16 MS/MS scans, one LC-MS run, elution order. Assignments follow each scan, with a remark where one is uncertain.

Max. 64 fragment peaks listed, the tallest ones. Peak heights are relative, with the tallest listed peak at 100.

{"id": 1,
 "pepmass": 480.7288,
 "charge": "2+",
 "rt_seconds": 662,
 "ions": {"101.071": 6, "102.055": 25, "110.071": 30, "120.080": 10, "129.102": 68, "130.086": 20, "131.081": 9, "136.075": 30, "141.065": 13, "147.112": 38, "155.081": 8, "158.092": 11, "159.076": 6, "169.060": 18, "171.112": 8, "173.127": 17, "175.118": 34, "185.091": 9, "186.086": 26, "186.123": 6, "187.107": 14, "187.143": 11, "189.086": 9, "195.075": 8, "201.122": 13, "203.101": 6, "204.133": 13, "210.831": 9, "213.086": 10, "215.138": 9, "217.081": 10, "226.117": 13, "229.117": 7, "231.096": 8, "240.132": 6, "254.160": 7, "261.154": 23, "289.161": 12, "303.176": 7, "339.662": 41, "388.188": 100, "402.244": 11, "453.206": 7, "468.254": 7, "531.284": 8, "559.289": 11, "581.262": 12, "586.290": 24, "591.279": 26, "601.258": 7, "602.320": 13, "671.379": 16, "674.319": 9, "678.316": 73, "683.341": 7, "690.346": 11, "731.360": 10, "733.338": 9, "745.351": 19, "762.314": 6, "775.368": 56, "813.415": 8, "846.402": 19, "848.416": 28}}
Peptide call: ANPPQYDR (confidence 85%); or something else (confidence 15%)
Matched intensity: 37%
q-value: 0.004
Observed mass: 959.443 Da
Matched peaks:
imm(Q)	101.071
imm(Y)	136.075
a2+	158.092
b2-NH3+	169.060
y1+	175.118
b2+	186.086
y5++	339.662
y6++	388.188
y3+	453.206
y4+	581.262
int PPQYD	601.258
y5+	678.316
y6+	775.368

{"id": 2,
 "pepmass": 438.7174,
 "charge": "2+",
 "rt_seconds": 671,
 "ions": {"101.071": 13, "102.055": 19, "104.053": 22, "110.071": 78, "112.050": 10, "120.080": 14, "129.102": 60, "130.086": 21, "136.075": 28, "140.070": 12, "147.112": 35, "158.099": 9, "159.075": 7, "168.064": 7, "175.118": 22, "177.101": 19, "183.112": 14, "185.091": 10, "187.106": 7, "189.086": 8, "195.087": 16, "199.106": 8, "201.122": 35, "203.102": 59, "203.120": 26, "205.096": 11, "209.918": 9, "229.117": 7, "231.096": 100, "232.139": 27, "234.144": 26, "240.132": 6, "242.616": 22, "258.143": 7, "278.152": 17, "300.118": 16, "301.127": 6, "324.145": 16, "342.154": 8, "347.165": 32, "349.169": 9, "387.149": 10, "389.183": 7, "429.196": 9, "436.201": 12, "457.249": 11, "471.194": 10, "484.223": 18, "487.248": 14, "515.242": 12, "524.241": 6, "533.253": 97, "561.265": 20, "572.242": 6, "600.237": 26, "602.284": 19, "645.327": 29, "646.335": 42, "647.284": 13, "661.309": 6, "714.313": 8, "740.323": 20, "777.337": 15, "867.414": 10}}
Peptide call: TEIPSDSK (confidence 98%)
Matched intensity: 40%
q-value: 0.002
Observed mass: 875.420 Da
Matched peaks:
imm(E)	102.055
y1-H2O+	129.102
y1-NH3+	130.086
y1+	147.112
a2+	203.102
b2+	231.096
y2+	234.144
int PSD	300.118
y3+	349.169
int PSDS	387.149
y4+	436.201
y5-H2O+	515.242
y5+	533.253
y6+	646.335

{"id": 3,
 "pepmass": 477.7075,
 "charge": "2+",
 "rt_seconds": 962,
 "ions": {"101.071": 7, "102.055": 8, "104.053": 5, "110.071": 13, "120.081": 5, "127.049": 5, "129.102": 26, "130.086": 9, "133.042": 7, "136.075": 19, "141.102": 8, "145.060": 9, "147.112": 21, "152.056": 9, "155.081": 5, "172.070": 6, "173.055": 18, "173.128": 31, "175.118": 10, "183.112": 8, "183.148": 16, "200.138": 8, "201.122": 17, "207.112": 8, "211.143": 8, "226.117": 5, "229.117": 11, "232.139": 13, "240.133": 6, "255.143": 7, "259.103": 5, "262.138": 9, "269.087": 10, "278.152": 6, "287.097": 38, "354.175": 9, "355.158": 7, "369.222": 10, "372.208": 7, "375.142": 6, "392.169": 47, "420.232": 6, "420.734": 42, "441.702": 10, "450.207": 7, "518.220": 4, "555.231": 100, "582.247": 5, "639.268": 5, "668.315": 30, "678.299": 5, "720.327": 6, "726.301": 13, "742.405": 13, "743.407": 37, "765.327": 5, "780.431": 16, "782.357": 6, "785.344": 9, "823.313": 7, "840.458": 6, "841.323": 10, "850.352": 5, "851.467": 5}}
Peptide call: EVGNYC[Carbamidomethyl]GR (confidence 80%); or something else (confidence 20%)
Observed mass: 953.400 Da
Matched peaks:
a1+	102.055
imm(C(cam))	133.042
imm(Y)	136.075
y1+	175.118
a2+	201.122
b2+	229.117
y2+	232.139
y3-NH3+	375.142
y3+	392.169
y4+	555.231
y6+	726.301

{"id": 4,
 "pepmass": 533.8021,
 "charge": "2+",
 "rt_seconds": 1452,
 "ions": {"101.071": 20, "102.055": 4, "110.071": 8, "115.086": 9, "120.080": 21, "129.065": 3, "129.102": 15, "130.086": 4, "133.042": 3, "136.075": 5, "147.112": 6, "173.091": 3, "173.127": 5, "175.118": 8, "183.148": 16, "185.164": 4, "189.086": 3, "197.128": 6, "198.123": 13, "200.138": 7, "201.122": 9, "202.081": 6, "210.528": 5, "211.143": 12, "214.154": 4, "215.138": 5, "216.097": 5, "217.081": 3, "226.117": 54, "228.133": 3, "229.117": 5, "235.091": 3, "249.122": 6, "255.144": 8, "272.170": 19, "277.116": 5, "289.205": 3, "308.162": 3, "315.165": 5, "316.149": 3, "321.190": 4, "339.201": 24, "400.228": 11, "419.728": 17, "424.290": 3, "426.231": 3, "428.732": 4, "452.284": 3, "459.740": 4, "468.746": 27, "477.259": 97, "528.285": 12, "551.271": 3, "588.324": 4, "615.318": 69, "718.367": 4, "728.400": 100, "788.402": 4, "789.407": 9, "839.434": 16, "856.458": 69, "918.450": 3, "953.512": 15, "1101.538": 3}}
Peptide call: unknown
Observed mass: 1065.590 Da

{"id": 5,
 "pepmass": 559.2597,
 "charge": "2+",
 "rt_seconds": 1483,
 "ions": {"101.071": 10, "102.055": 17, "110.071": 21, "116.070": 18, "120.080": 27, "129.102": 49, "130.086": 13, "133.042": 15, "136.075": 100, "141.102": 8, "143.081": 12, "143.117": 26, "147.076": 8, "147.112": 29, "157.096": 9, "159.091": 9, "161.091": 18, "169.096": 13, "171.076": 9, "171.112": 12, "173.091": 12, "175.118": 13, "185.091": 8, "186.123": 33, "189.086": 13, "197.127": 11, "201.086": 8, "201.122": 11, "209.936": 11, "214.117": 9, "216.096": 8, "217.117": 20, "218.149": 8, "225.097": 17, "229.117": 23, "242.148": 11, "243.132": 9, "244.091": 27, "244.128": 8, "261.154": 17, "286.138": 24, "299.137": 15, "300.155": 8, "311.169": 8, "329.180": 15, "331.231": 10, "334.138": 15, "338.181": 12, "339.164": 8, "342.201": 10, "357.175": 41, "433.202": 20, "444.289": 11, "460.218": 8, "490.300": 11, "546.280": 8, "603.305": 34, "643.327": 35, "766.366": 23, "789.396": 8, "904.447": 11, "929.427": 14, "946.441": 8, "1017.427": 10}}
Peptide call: no peptide assigned
Observed mass: 1116.505 Da

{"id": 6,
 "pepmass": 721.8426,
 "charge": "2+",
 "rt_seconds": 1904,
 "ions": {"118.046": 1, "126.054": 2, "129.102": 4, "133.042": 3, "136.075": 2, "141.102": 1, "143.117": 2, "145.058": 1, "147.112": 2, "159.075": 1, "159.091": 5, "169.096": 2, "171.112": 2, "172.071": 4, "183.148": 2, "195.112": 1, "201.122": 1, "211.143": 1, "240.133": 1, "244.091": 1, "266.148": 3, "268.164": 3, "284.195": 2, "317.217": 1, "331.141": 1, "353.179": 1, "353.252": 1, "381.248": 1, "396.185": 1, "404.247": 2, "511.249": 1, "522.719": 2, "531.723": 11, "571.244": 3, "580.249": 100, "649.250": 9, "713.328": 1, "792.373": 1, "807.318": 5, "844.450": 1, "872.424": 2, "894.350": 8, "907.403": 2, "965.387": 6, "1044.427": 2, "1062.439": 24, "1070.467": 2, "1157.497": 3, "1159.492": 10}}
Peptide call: none found
Observed mass: 1441.671 Da

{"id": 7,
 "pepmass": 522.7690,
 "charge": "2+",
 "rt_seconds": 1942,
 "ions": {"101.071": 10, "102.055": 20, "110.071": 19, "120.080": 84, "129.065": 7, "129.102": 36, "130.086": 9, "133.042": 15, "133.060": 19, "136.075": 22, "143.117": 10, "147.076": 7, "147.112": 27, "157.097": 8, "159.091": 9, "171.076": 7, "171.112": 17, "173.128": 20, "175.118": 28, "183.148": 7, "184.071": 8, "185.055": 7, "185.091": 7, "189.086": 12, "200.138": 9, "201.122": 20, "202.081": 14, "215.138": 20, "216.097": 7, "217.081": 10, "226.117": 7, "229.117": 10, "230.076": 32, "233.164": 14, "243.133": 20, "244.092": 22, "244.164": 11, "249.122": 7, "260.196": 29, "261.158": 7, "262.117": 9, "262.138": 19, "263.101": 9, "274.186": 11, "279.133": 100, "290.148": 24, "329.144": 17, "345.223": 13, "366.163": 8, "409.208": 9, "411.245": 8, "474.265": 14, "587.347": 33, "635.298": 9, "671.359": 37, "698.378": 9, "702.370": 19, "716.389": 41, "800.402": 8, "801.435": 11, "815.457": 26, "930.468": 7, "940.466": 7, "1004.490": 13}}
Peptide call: DQVDALEVR (confidence 75%); or something else (confidence 25%)
Observed mass: 1043.523 Da
Matched peaks:
imm(Q)	101.071
imm(E)	102.055
y1+	175.118
a2+	216.097
b2+	244.092
y2+	274.186
y5+	587.347
y6+	702.370
y7+	801.435

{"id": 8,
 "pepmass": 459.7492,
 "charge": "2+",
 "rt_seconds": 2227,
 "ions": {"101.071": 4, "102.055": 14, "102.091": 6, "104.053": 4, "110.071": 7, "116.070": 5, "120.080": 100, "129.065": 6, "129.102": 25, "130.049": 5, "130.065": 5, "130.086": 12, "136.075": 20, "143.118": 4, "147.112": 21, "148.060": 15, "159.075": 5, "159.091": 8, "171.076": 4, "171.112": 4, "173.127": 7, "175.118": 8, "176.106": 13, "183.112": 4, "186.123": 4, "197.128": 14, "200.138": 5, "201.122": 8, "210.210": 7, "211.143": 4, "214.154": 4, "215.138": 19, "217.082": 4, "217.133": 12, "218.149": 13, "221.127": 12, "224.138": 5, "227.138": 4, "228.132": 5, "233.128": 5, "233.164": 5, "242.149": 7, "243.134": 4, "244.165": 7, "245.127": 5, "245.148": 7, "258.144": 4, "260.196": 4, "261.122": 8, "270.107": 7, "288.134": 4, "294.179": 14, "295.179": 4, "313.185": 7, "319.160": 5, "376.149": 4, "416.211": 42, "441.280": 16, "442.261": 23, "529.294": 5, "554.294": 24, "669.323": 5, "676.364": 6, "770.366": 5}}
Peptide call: EIFLPGDK (confidence 85%); or something else (confidence 15%)
Matched intensity: 40%
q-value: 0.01
Observed mass: 917.484 Da
Matched peaks:
a1+	102.055
imm(F)	120.080
y1-H2O+	129.102
y1-NH3+	130.086
y1+	147.112
a2+	215.138
b2+	243.134
int PGD	270.107
y3+	319.160
y4+	416.211
y5+	529.294
y6+	676.364

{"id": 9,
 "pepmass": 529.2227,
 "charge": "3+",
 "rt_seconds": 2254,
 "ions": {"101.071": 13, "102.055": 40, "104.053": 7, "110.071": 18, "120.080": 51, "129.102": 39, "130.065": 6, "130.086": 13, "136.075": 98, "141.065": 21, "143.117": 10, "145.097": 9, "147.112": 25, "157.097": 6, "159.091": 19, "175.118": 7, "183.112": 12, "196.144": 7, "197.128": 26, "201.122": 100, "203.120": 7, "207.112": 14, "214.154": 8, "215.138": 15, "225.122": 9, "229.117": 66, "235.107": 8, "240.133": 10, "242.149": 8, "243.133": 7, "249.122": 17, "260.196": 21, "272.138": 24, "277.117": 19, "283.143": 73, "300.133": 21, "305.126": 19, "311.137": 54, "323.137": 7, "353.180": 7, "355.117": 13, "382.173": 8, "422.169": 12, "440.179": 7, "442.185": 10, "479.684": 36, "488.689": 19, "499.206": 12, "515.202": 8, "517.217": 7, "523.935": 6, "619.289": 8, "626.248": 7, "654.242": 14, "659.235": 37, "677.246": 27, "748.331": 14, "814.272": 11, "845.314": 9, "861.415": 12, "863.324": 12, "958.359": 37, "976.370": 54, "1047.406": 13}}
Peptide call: no peptide assigned
Observed mass: 1584.646 Da

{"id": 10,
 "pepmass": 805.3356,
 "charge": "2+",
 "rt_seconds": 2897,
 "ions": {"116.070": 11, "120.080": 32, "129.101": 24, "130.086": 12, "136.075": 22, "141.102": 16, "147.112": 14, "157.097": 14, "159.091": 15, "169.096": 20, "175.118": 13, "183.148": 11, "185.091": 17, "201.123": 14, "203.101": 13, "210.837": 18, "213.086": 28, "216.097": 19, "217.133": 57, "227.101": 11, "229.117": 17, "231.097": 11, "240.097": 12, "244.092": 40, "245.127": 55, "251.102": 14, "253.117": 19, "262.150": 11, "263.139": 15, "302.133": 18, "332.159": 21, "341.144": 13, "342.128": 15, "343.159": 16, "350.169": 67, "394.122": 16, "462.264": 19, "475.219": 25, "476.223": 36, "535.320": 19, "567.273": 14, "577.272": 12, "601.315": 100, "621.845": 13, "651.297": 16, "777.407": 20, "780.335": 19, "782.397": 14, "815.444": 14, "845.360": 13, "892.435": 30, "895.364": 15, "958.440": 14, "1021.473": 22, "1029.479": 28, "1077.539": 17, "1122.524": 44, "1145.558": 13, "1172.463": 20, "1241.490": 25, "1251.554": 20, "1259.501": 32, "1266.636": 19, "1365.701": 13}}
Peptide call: no reliable match
Observed mass: 1608.657 Da

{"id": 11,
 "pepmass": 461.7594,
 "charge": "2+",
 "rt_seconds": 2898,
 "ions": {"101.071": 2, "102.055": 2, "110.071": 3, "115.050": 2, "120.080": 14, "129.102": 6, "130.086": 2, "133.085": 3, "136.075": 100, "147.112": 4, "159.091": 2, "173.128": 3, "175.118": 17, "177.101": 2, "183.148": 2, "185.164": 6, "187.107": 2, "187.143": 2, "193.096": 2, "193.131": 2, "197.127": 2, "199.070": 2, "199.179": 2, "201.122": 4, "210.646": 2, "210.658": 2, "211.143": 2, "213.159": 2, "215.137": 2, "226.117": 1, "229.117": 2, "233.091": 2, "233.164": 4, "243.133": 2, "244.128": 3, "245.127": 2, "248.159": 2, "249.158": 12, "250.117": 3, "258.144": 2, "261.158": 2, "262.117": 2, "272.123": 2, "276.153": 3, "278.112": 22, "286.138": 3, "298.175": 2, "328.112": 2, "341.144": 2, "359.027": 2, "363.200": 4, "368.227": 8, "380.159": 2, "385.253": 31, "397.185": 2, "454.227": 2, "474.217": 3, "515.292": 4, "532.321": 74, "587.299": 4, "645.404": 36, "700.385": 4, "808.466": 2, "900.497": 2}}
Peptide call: unidentified
Observed mass: 921.504 Da

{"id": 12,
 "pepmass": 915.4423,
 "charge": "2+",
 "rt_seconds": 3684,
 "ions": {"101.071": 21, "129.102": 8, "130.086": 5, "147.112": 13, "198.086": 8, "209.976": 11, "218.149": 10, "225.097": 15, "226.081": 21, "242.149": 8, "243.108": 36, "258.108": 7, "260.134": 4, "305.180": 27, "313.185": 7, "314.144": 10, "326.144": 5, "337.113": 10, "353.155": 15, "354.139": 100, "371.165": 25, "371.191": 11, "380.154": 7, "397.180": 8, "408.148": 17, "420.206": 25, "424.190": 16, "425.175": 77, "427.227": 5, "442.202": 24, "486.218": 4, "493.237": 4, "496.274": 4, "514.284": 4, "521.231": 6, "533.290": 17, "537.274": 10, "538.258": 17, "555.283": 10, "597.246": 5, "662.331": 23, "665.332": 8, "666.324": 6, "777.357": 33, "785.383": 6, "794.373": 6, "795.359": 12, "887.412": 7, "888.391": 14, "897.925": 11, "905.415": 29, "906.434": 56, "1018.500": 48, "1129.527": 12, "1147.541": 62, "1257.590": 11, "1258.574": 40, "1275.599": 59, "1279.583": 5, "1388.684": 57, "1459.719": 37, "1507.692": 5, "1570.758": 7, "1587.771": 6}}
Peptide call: no confident match
Observed mass: 1828.870 Da

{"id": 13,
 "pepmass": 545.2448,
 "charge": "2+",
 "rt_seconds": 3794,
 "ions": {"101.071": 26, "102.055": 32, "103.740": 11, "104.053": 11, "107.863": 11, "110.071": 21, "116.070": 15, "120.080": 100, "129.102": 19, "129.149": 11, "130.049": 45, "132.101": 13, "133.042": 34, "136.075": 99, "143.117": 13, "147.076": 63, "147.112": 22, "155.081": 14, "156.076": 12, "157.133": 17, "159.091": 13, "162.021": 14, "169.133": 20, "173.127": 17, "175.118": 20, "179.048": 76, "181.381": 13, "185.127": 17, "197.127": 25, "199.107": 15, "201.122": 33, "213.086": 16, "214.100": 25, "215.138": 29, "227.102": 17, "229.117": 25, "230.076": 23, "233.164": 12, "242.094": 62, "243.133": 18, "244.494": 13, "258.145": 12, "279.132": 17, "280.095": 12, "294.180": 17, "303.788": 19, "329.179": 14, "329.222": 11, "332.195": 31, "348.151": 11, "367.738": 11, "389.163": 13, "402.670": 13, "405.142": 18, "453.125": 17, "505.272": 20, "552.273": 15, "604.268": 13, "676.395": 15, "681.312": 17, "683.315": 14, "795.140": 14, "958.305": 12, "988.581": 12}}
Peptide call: unknown
Observed mass: 1088.475 Da

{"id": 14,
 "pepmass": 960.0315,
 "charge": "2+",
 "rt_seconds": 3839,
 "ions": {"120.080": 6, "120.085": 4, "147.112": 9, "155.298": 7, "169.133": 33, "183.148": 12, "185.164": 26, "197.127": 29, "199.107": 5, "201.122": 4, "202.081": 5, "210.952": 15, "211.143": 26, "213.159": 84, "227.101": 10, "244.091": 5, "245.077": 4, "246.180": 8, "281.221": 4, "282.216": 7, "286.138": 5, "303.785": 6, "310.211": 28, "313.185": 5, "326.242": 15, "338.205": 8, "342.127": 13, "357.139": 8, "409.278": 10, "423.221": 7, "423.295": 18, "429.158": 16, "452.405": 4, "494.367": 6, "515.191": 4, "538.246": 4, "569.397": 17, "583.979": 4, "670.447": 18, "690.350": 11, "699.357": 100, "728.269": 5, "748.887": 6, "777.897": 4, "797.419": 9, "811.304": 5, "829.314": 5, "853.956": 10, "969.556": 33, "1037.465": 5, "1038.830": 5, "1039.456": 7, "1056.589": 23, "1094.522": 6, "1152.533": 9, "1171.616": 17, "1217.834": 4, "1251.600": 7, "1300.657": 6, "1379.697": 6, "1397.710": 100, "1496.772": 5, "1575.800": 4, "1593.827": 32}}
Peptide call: no reliable match
Observed mass: 1918.048 Da

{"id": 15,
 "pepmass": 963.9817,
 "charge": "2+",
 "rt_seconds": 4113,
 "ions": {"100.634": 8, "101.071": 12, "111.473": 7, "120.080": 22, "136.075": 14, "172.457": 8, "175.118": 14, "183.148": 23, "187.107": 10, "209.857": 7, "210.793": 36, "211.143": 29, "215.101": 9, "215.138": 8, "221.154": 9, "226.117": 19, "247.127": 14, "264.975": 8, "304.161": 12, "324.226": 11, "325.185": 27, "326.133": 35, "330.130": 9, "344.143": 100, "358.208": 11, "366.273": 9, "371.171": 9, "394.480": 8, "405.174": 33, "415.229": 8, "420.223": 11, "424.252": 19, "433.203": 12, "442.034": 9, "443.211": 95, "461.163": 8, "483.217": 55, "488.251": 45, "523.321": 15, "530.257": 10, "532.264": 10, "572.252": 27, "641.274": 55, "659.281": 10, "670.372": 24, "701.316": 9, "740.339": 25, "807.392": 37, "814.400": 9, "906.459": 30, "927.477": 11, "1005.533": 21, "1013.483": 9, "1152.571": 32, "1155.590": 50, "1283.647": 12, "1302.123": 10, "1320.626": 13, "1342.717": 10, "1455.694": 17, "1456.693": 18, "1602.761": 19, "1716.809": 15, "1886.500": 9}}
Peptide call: no reliable match
Observed mass: 1925.949 Da

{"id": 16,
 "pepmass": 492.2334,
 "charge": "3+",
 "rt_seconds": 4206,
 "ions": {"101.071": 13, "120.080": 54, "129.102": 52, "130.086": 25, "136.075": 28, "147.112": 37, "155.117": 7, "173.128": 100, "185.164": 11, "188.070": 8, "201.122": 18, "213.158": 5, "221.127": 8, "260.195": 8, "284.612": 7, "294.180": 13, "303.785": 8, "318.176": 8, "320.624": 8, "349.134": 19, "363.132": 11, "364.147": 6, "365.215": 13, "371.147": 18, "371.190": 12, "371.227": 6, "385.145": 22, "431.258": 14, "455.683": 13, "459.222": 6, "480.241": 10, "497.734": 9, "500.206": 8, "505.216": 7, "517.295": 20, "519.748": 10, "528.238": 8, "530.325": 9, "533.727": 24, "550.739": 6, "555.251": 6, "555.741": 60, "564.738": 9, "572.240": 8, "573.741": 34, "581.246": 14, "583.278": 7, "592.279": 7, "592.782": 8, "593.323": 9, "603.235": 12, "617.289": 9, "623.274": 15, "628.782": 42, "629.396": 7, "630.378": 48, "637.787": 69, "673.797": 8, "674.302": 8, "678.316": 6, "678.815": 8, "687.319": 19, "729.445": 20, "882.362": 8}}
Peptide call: unidentified
Observed mass: 1473.678 Da

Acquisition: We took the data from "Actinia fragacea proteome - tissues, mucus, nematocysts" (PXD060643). Organism of origin: Actinia fragacea. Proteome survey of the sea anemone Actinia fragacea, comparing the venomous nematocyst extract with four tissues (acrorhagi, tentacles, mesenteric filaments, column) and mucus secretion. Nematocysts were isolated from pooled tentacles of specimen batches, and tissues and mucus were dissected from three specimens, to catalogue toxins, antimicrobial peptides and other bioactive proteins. Sample conditions: extract: SDT buffer protein extract, trypsin digest. The protein sample was treated with trypsin for digestion. Instrument: Q Exactive HF; fragmentation: HCD.